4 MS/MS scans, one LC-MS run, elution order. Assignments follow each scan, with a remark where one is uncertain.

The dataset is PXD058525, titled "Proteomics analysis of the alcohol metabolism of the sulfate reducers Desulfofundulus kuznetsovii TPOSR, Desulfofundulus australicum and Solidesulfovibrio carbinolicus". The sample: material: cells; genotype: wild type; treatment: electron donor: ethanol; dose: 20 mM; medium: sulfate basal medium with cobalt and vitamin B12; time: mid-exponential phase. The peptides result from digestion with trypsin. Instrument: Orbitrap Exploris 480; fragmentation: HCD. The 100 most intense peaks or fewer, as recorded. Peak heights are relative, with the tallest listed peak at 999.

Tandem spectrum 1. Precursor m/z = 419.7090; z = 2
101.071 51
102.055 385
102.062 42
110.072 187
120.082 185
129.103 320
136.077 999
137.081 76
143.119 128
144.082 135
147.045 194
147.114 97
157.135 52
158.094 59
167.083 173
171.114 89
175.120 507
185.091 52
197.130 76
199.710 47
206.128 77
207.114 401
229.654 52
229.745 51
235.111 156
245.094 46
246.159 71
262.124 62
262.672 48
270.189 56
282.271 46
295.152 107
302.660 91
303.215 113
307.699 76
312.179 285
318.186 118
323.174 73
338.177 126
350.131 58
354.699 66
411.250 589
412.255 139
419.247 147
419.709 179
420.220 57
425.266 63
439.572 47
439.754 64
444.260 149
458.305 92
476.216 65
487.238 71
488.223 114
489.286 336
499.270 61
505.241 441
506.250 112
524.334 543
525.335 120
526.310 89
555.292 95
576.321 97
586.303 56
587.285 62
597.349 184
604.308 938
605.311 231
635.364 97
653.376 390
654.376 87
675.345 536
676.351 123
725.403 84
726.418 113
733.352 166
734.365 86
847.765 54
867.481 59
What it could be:
#1 YADTGGVR (30%)
Peak identities: 175.120 y1; 489.286 y5; 604.308 y6; 302.660 y6^2+; 675.345 y7; 338.177 y7^2+; 235.111 b2; 350.131 b3; 158.094 y1-NH3; 586.303 y6-H2O; 587.285 y6-NH3; 207.114 a2; 419.709 precursor^2+; 136.077 immonium Y; 137.081 immonium Y 13C; 605.311 y6 13C; 676.351 y7 13C
Probable second peptide in the scan: KGGFDVEIVHR, charge 3, m/z 419.57; its peaks: 312.179 y2; 411.250 y3; 505.241 b5; 524.334 y4; 653.376 y5; 733.352 b7

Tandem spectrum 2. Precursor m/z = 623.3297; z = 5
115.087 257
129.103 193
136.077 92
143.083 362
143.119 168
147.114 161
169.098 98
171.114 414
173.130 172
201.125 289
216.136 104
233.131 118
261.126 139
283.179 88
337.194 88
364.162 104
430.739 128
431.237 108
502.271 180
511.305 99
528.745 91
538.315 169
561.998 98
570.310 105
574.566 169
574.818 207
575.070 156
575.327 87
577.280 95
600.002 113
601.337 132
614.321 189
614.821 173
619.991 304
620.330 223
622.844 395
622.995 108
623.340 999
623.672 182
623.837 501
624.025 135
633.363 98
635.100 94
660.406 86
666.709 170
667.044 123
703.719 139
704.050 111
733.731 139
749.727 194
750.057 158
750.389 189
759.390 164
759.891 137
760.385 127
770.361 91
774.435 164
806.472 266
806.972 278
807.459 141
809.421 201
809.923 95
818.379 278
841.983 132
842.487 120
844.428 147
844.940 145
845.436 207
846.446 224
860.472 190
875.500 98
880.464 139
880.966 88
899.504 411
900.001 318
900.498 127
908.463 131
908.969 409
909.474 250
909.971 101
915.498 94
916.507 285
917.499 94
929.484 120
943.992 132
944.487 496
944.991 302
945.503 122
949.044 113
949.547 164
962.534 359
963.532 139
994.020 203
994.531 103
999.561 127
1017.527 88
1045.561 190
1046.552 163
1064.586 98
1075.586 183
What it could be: unidentified

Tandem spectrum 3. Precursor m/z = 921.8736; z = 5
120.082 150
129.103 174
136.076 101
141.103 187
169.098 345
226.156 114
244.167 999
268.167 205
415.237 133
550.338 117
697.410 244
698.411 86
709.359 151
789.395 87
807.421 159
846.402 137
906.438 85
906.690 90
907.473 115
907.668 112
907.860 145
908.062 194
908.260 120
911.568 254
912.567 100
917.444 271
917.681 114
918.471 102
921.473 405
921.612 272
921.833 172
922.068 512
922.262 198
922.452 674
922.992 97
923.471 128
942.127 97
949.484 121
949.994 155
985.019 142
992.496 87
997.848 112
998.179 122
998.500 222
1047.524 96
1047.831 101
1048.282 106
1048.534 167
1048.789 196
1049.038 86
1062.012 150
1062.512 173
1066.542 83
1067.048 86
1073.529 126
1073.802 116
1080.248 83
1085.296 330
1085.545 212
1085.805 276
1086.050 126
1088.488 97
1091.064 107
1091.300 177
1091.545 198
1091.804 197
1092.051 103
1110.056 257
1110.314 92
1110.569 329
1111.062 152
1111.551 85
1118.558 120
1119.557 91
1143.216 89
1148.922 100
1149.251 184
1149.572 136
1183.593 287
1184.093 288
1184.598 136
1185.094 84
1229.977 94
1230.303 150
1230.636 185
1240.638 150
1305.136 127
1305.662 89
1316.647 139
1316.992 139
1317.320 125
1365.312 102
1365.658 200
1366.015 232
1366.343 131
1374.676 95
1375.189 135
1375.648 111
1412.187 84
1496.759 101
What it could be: unidentified

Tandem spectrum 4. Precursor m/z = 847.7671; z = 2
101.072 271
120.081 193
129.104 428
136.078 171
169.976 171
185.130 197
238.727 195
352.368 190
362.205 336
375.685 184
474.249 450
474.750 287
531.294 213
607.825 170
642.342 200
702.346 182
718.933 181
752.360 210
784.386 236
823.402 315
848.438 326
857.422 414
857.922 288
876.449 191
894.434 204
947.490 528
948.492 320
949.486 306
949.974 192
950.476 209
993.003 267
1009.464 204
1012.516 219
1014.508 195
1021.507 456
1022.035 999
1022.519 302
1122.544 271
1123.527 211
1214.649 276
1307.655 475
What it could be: not identified